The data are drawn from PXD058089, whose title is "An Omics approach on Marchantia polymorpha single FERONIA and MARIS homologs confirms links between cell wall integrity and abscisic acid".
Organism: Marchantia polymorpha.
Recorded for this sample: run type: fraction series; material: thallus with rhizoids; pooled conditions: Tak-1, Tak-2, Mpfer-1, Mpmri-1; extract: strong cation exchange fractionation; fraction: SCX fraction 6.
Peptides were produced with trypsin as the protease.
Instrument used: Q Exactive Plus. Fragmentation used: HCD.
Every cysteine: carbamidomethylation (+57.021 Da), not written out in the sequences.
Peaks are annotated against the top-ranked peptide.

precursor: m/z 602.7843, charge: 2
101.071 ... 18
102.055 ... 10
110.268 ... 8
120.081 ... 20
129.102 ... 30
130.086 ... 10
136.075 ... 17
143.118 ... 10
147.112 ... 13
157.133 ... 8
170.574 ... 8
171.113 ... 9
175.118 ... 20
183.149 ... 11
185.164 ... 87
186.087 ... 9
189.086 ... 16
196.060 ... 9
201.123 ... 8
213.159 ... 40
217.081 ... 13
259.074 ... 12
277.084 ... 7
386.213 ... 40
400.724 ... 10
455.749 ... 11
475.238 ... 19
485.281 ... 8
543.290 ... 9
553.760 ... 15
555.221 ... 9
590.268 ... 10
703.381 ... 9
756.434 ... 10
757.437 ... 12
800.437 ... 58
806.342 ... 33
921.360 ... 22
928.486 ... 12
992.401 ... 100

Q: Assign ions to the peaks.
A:
y1 +R: 175.118
y3 +NW: 475.238
y4 +D: 590.268
y6 +SE: 806.342
y7 +D: 921.360
y8 +A: 992.401
b2 +VL: 213.159
a2: 185.164
int(SE-CO): 189.086
int(SE): 217.081
imm(E): 102.055

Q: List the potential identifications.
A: VLADSEDNWR (99%)

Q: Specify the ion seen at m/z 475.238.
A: Peak at m/z 475.238, assigned y3: the last 3 residues (NWR), charge 1+.

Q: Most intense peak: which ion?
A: Ion y8 is the peak at m/z 992.401: the last 8 residues (ADSEDNWR), charge 1+.

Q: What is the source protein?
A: S-acyltransferase (AXG93_48s1280, A0A176VVE8), residues 457 to 466 (other genes whose proteins hold it: 1).